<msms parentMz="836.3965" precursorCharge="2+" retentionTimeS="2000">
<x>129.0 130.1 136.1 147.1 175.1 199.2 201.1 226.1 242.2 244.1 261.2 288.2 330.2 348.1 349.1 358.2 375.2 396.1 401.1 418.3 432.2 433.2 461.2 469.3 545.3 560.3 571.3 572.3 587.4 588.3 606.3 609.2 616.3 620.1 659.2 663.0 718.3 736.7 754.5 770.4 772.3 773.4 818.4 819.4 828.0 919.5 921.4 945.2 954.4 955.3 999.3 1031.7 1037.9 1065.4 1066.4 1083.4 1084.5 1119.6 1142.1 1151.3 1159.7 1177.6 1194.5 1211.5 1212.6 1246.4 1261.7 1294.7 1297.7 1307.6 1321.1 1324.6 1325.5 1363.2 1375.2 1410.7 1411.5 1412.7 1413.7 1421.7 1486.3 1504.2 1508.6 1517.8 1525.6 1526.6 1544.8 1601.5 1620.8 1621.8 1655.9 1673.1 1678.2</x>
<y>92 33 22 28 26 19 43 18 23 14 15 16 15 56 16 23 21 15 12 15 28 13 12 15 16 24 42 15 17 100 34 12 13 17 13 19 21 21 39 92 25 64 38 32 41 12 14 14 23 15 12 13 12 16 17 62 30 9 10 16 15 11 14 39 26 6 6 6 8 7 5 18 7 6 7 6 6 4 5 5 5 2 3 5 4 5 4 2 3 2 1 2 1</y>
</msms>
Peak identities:
147.1: y1 +K
261.2: y2 +N
375.2: y3 +N
954.4: y8
1083.4: y9 +E
1211.5: y10 +K
606.3: y10^2
1324.6: y11 +L
663.0: y11^2
201.1: b2 +EA
348.1: b3 +F
461.2: b4 +L
718.3: b6 +KE
1411.5: b12
1525.6: b13 +N
129.0: y1-H2O
244.1: y2-NH3
358.2: y3-NH3
1065.4: y9-H2O
1066.4: y9-NH3
1194.5: y10-NH3
1307.6: y11-NH3
330.2: b3-H2O
571.3: b5-H2O
1508.6: b13-NH3
772.3: b7-NH3 or y13^2
136.1: immonium Y
955.3: y8 isotope
1084.5: y9 isotope
1212.6: y10 isotope
1325.5: y11 isotope
1412.7: b12 isotope
Proposed peptide: EAFLKEAESYENNK, 99%
Modified residues: none; Theoretical neutral mass: 1670.7788 Da; Explained intensity: 43%; Species: Xenopus laevis; Observed mass: 1670.778 Da

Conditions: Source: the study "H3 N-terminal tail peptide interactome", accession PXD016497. Sampled organism(s): Xenopus laevis. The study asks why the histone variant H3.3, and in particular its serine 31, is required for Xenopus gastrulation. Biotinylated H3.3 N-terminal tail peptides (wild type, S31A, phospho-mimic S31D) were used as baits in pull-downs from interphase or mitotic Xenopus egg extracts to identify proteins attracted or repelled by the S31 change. Conditions of this sample: material: egg extract; extract: biotinylated H3.3 N-terminal tail peptide pull-down, streptavidin beads. Digest: trypsin. Precursors were fragmented using HCD; instrument: Orbitrap Fusion. Fragment masses are of low resolution, good to about 0.5 m/z.